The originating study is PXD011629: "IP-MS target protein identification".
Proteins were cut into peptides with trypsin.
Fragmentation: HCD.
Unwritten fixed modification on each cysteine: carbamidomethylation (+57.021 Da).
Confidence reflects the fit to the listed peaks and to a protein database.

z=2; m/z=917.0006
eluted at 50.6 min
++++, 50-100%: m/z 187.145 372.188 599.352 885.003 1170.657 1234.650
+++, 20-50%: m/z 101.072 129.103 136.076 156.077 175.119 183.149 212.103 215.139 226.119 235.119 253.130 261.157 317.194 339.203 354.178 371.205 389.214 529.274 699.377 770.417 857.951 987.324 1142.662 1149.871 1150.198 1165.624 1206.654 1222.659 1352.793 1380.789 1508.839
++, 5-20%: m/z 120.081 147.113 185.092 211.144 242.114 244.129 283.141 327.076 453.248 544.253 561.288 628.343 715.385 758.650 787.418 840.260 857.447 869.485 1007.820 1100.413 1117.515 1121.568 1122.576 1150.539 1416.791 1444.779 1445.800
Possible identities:
#1 LFLDRDLM(ox)TLPIQNK, 90%
Modified residues: oxidation on M8; Calculated monoisotopic mass: 1831.9866 Da; Share of listed intensity explained: 44%; From protein: Ferrochelatase, mitochondrial (FECH, P22830); Residues: 92-106; Precursor neutral mass: 1831.987 Da; Residues the ladder does not order: L1-F2, L3-T9, P11-I12, Q13-N14
Peak labels: 599.35 (y_5), 885.00 (prec-CH4SO++), 1234.65 (b_10), 1170.66 (b_10-CH4SO), 372.19 (y_3-NH3), 261.16 (b_2), 339.20 (int(PIQ)), 371.21 (y_3-H2O), 129.10 (y_1-H2O), 1206.65 (a_10), 389.21 (y_3), 101.07 (imm(Q)), 1508.84 (y_13-CH4SO), 1380.79 (b_12-CH4SO), 147.11 (y_1), 561.29 (b_9++), 1444.78 (b_12), 120.08 (imm(F)), 628.34 (b_5-NH3), 453.25 (int(PIQN)), 1121.57 (b_9), 244.13 (y_2-NH3), 1416.79 (a_12)